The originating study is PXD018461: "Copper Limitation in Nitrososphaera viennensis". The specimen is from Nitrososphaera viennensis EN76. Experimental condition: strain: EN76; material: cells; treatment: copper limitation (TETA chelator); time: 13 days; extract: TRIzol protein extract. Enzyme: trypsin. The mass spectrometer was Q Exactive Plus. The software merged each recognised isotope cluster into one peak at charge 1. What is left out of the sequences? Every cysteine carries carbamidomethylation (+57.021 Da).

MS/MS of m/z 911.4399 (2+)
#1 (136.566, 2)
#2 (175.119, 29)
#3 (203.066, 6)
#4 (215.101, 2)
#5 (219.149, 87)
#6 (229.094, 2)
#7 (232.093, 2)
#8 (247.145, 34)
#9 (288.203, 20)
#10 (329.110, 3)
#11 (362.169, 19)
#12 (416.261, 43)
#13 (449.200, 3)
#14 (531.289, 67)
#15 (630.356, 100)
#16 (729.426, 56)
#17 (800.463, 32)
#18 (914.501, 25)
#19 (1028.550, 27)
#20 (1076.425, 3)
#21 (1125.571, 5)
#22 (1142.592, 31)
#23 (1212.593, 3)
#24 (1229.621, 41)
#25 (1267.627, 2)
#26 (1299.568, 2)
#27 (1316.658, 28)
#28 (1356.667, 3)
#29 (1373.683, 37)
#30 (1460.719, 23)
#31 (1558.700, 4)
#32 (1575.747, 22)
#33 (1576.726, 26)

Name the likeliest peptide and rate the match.
FVDSGSSNNNAVVDQLR
Confidence: almost certain, 99%

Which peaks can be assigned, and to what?
y1 at 175.119, y2 at 288.203, y3 at 416.261, y4 at 531.289, y5 at 630.356, y6 at 729.426, y7 at 800.463, y8 at 914.501, y9 at 1028.550, y10 at 1142.592, y11 at 1229.621, y12 at 1316.658, y13 at 1373.683, y14 at 1460.719, y15 at 1575.747, b2 at 247.145, b3 at 362.169, b4 at 449.200, y10-NH3 at 1125.571, y11-NH3 at 1212.593, y15-NH3 at 1558.700, b11-NH3 at 1076.425, a2 at 219.149, internal DS at 203.066, internal VD at 215.101, internal NN at 229.094, internal SGS at 232.093